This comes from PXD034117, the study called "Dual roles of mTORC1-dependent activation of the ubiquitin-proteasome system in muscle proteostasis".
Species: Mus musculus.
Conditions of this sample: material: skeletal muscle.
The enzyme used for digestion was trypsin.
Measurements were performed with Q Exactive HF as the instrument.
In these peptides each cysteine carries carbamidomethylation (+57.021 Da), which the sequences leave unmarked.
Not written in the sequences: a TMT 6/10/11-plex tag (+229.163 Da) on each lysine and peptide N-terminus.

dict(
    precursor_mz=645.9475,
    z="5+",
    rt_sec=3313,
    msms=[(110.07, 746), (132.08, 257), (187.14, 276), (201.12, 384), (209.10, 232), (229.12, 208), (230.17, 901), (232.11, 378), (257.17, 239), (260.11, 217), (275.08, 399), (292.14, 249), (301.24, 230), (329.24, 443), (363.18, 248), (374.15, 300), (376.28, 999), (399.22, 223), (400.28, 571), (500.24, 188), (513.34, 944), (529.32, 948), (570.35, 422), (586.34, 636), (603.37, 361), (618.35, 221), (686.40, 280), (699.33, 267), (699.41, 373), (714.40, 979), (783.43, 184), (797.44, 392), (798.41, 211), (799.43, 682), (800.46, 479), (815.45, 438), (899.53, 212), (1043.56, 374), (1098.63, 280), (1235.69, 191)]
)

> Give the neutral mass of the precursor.
(m/z − 1.00728) × 5 = 3224.701 Da.

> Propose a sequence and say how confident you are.
  VAEGQTLDLNCVVPGHAHAQVTWHK (almost certain)

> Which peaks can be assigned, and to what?
110.07 imm(H), 201.12 internal-VT, 209.10 internal-HA, 229.12 internal-LD, 230.17 intact tag, 232.11 internal-CV-CO, 257.17 y2++, 260.11 internal-CV, 275.08 internal-NC, 292.14 internal-PGH, 301.24 a1, 329.24 b1, 363.18 internal-PGHA, 374.15 internal-NCV, 376.28 y1, 400.28 b2, 500.24 internal-PGHAH, 513.34 y2, 529.32 b3, 586.34 b4, 618.35 y8++, 686.40 a5, 699.41 y3, 714.40 b5, 783.43 y4-NH3, 797.44 b6-H2O, 799.43 y12++, 800.46 y4, 815.45 b6, 899.53 y5, 1043.56 b8, 1098.63 y7, 1235.69 y8

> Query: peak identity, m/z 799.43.
The ion observed at m/z 799.43 is y12++. It represents the last 12 residues (PGHAHAQVTWHK), charge 2+.

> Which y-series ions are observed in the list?
y1, y2, y3, y4, y5, y7, y8 and y12.

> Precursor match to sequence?
Theoretical m/z 645.9457; mass error +2.9 ppm.